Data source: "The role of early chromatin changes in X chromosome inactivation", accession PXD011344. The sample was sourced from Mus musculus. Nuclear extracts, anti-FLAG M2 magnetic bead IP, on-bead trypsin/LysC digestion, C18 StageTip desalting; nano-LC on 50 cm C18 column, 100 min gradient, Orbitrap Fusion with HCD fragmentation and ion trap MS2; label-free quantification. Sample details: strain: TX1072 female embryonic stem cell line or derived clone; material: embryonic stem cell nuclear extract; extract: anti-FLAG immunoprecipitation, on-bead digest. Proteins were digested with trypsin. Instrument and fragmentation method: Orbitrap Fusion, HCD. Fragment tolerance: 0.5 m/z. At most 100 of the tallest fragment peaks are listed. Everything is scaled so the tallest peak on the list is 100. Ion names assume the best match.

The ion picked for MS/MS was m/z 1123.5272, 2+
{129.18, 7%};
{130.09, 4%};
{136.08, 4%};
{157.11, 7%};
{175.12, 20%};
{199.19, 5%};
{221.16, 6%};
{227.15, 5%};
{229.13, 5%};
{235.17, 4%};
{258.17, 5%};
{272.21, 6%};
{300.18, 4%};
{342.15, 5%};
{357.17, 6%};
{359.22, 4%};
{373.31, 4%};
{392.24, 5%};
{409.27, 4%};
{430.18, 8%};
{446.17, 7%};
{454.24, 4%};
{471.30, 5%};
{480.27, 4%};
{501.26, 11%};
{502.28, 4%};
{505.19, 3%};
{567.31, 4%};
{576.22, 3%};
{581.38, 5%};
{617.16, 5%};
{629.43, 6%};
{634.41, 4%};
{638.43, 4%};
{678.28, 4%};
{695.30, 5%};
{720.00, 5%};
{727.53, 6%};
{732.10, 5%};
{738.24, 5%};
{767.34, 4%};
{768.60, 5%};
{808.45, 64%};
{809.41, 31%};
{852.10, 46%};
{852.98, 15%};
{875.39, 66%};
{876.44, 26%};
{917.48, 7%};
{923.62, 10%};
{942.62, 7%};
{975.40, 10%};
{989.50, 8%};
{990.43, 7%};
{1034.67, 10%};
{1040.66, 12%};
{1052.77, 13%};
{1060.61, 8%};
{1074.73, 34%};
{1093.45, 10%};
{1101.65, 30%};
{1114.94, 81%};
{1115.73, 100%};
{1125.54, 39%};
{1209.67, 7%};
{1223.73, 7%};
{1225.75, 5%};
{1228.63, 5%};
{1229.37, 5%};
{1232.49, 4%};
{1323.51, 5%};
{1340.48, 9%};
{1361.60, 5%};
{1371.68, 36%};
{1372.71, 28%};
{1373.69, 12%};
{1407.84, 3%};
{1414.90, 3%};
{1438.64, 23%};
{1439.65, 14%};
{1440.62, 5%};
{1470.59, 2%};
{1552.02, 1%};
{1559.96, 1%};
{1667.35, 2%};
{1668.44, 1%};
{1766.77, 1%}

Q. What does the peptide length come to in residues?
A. Residues: 19.

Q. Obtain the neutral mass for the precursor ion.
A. 2245.040 Da, where the mass equals 2 times (m/z − 1.00728).

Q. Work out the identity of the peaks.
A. 175.12: y1 +R; 409.27: y3 +YA; 480.27: y4 +A; 581.38: y5 +T; 695.30: y6 +N; 808.45: y7 +I; 923.62: y8 +D; 1371.68: y12; 501.26: b4; 629.43: b5 +Q; 875.39: b7 +MD; 1323.51: b11; 1438.64: b12 +D; 1766.77: b15 +INT; 157.11: y1-H2O; 229.13: y2-NH3; 392.24: y3-NH3; 678.28: y6-NH3; 227.15: b2-NH3; 129.18: a1; 1114.94: parent-H2O++; 136.08: immonium Y; 502.28: b4 13C; 809.41: y7 13C; 876.44: b7 13C; 1372.71: y12 13C; 1439.65: b12 13C

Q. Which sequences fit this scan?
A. RSQEQMDSFTLDINTAYAR
Probability: 99%
Other candidates: none in contention

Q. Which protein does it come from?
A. MICOS complex subunit Mic60 (Immt, Q8CAQ8), residues 526 to 544.

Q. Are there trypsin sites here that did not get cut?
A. 1 (after R1).